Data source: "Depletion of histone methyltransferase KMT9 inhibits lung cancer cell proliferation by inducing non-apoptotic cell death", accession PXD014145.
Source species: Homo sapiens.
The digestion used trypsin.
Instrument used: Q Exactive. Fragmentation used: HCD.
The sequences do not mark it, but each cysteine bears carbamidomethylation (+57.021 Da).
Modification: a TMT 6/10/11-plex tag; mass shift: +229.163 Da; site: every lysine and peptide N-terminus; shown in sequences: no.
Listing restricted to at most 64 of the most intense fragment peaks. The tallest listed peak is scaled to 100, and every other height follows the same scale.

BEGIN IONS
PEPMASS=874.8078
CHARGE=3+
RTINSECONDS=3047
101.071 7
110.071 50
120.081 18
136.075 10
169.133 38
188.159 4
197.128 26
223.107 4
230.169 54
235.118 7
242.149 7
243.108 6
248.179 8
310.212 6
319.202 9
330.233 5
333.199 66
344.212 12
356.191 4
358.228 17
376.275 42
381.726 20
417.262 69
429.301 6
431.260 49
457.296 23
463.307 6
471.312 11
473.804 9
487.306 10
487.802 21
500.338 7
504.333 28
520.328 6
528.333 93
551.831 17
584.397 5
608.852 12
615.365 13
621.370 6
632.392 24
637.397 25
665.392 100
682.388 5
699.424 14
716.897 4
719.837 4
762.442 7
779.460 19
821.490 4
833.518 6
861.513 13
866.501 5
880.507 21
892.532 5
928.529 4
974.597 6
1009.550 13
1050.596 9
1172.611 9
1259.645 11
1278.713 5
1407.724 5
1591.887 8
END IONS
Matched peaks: 101.071 (imm(Q)), 110.071 (imm(H)), 120.081 (imm(F)), 136.075 (imm(Y)), 169.133 (int. PV-28), 197.128 (int. PV), 230.169 (cleaved tag), 235.118 (int. HP), 242.149 (int. IQ), 243.108 (int. QN), 310.212 (int. PVI), 333.199 (b(4)^2), 344.212 (b(1)), 356.191 (int. IQN), 376.275 (y(1)), 381.726 (b(5)^2), 429.301 (a(2)), 431.260 (b(6)^2), 457.296 (b(2)), 487.306 (y(2)-17), 487.802 (b(7)^2), 500.338 (a(3)), 504.333 (y(2)), 528.333 (b(3)), 551.831 (b(8)^2), 608.852 (b(9)^2), 615.365 (y(3)-17), 632.392 (y(3)), 637.397 (a(4)), 665.392 (b(4)), 682.388 (b(10)^2), 716.897 (b(11)-18^2), 762.442 (b(5)), 779.460 (y(4)), 833.518 (a(6)), 861.513 (b(6)), 880.507 (y(5)), 974.597 (b(7)), 1009.550 (y(6)), 1172.611 (y(7)), 1259.645 (y(8))
Match: NLAHPVIQNFSYETFQQK (prob. 0.99)
Calculated mass: 2621.4008 Da
Mass error: +0.3 ppm
Explained intensity: 80%
Bonds covered: 17 of 17
Taxon: Homo sapiens